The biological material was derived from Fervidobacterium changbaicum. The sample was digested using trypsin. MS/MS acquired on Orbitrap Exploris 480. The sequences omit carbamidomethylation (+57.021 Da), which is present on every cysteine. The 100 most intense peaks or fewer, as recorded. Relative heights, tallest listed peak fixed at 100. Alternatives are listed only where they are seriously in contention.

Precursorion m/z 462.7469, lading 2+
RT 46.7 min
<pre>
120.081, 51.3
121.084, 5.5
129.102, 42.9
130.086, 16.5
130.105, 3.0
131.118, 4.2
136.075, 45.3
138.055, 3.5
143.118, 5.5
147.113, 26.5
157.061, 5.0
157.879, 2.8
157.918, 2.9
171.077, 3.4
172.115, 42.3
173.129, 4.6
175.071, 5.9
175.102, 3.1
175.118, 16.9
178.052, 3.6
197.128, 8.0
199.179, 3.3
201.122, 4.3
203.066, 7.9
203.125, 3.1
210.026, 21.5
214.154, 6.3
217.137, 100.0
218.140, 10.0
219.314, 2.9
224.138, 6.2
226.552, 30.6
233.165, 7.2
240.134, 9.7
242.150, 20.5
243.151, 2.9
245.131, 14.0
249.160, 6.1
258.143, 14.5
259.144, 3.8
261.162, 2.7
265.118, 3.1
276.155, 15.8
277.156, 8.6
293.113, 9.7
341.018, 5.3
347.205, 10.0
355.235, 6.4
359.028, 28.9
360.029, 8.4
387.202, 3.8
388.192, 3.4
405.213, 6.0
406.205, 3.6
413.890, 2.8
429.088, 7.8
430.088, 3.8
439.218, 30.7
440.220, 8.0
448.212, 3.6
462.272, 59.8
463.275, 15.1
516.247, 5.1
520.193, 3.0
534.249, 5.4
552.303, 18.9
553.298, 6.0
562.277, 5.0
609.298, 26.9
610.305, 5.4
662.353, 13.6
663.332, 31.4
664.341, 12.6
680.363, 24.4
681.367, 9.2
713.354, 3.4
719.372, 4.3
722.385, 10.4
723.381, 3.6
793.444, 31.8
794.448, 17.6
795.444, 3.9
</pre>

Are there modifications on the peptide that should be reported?
No, there is none to report.

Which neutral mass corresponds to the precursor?
923.479 Da. Working: subtract the proton mass 1.00728 from the m/z, then multiply by 2.

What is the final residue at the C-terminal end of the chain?
It is lysine (K).

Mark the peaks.
147.113 = y1 | 276.155 = y2 | 439.218 = y3 | 552.303 = y4 | 680.363 = y5 | 793.444 = y6 | 245.131 = b2 | 129.102 = y1-H2O | 130.086 = y1-NH3 | 258.143 = y2-H2O | 662.353 = y5-H2O | 663.332 = y5-NH3 | 217.137 = a2 | 214.154 = internal LQ-CO | 242.150 = internal LQ | 249.160 = internal LY-CO | 265.118 = internal YE-CO | 277.156 = internal LY | 293.113 = internal YE | 355.235 = internal LQL | 405.213 = internal QLY | 136.075 = imm(Y) | 130.105 = y1-H2O M+1 | 218.140 = a2 M+1 | 243.151 = internal LQ M+1 | 440.220 = y3 M+1 | 664.341 = y5-NH3 M+1 | 681.367 = y5 M+1 | 794.448 = y6 M+1

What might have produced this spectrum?
* MLQLYEK [0.99]

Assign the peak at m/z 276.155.
m/z 276.155 is assigned as y2, that is, the last 2 residues (EK), charge 1+.

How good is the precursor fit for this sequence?
Using the theoretical m/z of 462.7466, one obtains an error of +0.7 ppm.

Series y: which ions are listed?
y1, y2, y3, y4, y5 and y6.